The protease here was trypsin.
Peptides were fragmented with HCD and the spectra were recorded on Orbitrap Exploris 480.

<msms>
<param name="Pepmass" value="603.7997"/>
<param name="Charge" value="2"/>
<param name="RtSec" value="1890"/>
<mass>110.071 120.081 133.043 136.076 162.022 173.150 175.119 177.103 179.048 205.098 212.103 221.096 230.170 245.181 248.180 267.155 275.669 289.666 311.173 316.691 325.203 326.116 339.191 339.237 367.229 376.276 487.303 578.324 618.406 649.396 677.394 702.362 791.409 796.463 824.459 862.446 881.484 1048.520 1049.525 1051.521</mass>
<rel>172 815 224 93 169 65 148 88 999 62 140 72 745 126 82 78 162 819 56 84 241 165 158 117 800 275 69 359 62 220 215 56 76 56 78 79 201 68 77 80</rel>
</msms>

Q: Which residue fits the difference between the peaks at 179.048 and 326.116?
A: A residue mass of 147.068, that of phenylalanine (F), matches the observed gap of 147.068.

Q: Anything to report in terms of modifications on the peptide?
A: Yes, it bears a TMT 6/10/11-plex tag on the N-terminus and carbamidomethylation on C8.

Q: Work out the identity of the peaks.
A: 179.048 (y1) | 326.116 (y2) | 367.229 (b1) | 578.324 (b3) | 677.394 (b4) | 824.459 (b5) | 881.484 (b6) | 339.237 (a1) | 649.396 (a4) | 796.463 (a5) | 177.103 (internal FG-CO) | 205.098 (internal FG) | 212.103 (internal PN) | 311.173 (internal PNV) | 110.071 (imm. H) | 120.081 (imm. F) | 133.043 (imm. C(cam)) | 230.170 (whole tag)

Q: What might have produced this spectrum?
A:
- [TMT6plex]-HPNVFGFC[Carbamidomethyl], almost certain

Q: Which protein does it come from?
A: Histidine-rich glycoprotein (HRG, P04196), residues 211 to 218.

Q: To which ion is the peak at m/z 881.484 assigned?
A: The peak at m/z 881.484 is the ion b6, which here means the first 6 residues (HPNVFG), charge 1+.